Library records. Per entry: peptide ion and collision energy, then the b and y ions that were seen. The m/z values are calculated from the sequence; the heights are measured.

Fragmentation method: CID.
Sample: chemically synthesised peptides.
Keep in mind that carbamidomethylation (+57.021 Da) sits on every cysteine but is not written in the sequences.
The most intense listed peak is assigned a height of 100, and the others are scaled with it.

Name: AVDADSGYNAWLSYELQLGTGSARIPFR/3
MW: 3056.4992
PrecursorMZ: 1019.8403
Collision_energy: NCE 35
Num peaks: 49
344.716 2 y5 2+
357.177 3 b4
380.235 1 y6 2+
419.240 3 y3
423.751 2 y7 2+
452.262 4 y8 2+
472.204 9 b5
502.785 2 y9 2+
531.296 6 y10 2+
532.324 3 y4
559.236 5 b6
587.838 4 y11 2+
616.257 5 b7
651.867 6 y12 2+
688.425 4 y5
708.410 6 y13 2+
759.462 17 y6
772.931 8 y14 2+
779.321 10 b8
846.494 4 y7
854.462 17 y15 2+
893.364 9 b9
897.979 36 y16 2+
903.516 3 y8
954.521 36 y17 2+
964.401 13 b10
1004.564 9 y9
1047.560 66 y18 2+
1061.585 5 y10
1083.079 39 y19 2+
1140.100 72 y20 2+
1150.480 10 b11
1174.669 6 y11
1221.632 45 y21 2+
1250.143 90 y22 2+
1263.564 7 b12
1293.659 100 y23 2+
1302.728 2 y12
1351.172 84 y24 2+
1368.667 3 b26 2+
1386.691 28 y25 2+
1415.812 2 y13
1442.201 3 b27 2+
1444.204 30 y26 2+
1493.738 1 y27 2+
1513.659 2 b14
1544.854 3 y14
1642.702 1 b15
1794.950 1 y16

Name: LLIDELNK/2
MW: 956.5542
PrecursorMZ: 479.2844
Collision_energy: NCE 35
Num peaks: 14
227.175 35 b2
261.156 2 y2
340.259 5 b3
366.200 4 y6 2+
374.240 2 y3
422.742 3 y7 2+
455.286 2 b4
503.282 3 y4
584.329 2 b5
618.309 22 y5
697.413 2 b6
731.393 100 y6
811.456 1 b7
844.477 4 y7

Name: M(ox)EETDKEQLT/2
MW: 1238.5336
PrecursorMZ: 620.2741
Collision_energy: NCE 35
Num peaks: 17
233.150 5 y2
277.085 4 b2
361.208 1 y3
406.128 8 b3
482.235 2 y8 2+
490.251 2 y4
504.203 23 b8 2+
507.176 6 b4
546.756 24 y9 2+
560.745 100 b9 2+
733.373 4 y6
750.297 3 b6
834.420 8 y7
879.340 4 b7
963.463 7 y8
1007.399 24 b8
1120.483 3 b9

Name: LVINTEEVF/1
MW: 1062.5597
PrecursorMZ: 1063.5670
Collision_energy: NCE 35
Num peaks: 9
440.287 3 b4
523.240 2 y4
541.334 3 b5
624.288 2 y5
670.377 9 b6
738.330 2 y6
799.420 34 b7
851.415 5 y7
898.488 100 b8

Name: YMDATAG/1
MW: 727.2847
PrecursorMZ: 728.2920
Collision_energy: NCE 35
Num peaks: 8
295.111 3 b2
319.161 1 y4
410.138 13 b3
434.188 5 y5
481.175 18 b4
565.229 8 y6
582.223 49 b5
653.260 100 b6

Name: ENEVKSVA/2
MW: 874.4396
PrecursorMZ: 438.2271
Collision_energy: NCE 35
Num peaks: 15
189.123 7 y2
244.093 7 b2
276.155 7 y3
316.684 5 y6 2+
344.169 5 b6 2+
373.135 9 b3
373.706 12 y7 2+
393.703 30 b7 2+
404.250 100 y4
472.204 7 b4
503.319 26 y5
632.361 19 y6
687.331 5 b6
746.404 5 y7
786.399 14 b7

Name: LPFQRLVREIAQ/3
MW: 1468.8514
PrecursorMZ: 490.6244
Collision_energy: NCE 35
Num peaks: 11
147.076 5 y1
211.144 5 b2
218.114 5 y2
414.751 5 y7 2+
556.830 5 y9 2+
570.338 7 b9 2+
616.341 2 y5
626.880 17 b10 2+
630.365 79 y10 2+
662.398 71 b11 2+
678.891 100 y11 2+

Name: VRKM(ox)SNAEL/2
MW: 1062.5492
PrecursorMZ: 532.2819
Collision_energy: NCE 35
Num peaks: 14
256.177 16 b2
261.145 4 y2
332.182 4 y3
366.695 5 b6 2+
384.272 24 b3
402.213 13 b7 2+
466.735 100 b8 2+
482.748 5 y8 2+
618.339 7 b5
680.292 5 y6
732.382 15 b6
803.419 27 b7
808.387 4 y7
932.462 1 b8

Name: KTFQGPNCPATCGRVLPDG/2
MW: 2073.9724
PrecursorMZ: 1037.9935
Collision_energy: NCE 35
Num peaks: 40
401.203 2 y4
500.271 1 y5
505.277 2 b4
515.742 2 b9 2+
523.258 2 y10 2+
551.261 1 b10 2+
562.298 5 b5
601.785 2 b11 2+
651.800 2 y12 2+
656.373 3 y6
708.822 2 y13 2+
710.311 1 b13 2+
713.394 8 y7
757.348 3 y14 2+
773.394 7 b7
785.859 5 y15 2+
788.361 4 b14 2+
837.896 56 b15 2+
849.888 7 y16 2+
873.425 12 y8
894.438 53 b16 2+
923.422 7 y17 2+
933.425 8 b8
942.964 4 b17 2+
973.946 16 y18 2+
974.472 19 y9
1000.477 100 b18 2+
1045.510 1 y10
1101.515 4 b10
1142.562 30 y11
1202.562 2 b11
1302.593 9 y12
1362.593 2 b12
1419.614 1 b13
1513.689 14 y14
1570.710 29 y15
1698.769 3 y16
1787.868 2 b16
1845.837 2 y17
1946.885 1 y18

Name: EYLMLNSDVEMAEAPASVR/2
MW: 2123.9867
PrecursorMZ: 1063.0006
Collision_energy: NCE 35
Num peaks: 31
361.219 3 y3
406.197 3 b3
432.257 2 y4
529.309 100 y5
537.238 3 b4
600.346 78 y6
650.322 6 b5
729.389 41 y7
738.343 1 y14 2+
764.365 5 b6
794.885 1 y15 2+
800.426 41 y8
851.397 6 b7
860.406 5 y16 2+
916.948 8 y17 2+
931.467 33 y9
966.424 7 b8
1159.578 15 y11
1194.535 13 b10
1274.604 14 y12
1325.575 15 b11
1361.637 22 y13
1396.612 14 b12
1475.679 33 y14
1525.655 34 b13
1588.764 14 y15
1596.692 51 b14
1719.804 3 y16
1764.782 4 b16
1851.814 1 b17
1950.882 4 b18